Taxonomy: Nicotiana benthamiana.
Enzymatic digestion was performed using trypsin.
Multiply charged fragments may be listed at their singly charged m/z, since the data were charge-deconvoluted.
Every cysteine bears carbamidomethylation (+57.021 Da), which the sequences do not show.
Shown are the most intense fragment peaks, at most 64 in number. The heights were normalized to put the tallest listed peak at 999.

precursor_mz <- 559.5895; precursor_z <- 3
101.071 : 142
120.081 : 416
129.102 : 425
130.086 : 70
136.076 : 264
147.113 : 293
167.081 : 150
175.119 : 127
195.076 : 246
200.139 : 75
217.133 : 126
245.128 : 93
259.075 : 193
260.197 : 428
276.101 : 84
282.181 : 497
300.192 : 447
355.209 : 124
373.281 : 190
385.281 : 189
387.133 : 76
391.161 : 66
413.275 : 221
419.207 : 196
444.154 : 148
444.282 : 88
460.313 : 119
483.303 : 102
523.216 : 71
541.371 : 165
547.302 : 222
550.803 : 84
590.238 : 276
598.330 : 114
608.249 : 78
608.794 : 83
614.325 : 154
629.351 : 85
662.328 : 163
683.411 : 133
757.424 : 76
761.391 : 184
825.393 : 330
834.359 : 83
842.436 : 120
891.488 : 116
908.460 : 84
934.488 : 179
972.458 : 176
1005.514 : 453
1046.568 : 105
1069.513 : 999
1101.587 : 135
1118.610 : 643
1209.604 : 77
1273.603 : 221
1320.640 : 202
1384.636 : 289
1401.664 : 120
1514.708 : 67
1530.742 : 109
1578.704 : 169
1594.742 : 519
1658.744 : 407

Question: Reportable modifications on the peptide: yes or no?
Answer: Yes, as follows: oxidation on M2 and oxidation on M12.

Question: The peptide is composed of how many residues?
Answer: Residues: 13.

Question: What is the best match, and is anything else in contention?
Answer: QM[+15.9949]QGFPFYDKPM[+15.9949]R
Match probability: 99%

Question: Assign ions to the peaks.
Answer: {"a1": 101.07, "F immonium": 120.08, "Y immonium": 136.08, "y1": 175.12, "b2-NH3": 259.08, "b2": 276.10, "y3-CH4SO": 355.21, "b3-NH3": 387.13, "y3": 419.21, "b4-NH3": 444.15, "y4-CH4SO": 483.30, "internal PFYD": 523.22, "y4": 547.30, "b5-H2O": 590.24, "y5-CH4SO": 598.33, "b5": 608.25, "y9²⁺": 608.79, "y5": 662.33, "y6-CH4SO": 761.39, "y6": 825.39, "b7-H2O": 834.36, "y7-CH4SO": 908.46, "y7": 972.46, "y8-CH4SO": 1005.51, "y8": 1069.51, "y10-CH4SO": 1209.60, "y10": 1273.60, "y11-NH3": 1384.64, "y11": 1401.66}

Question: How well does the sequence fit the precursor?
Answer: Error in ppm: -1.2 (calculated m/z 559.5902).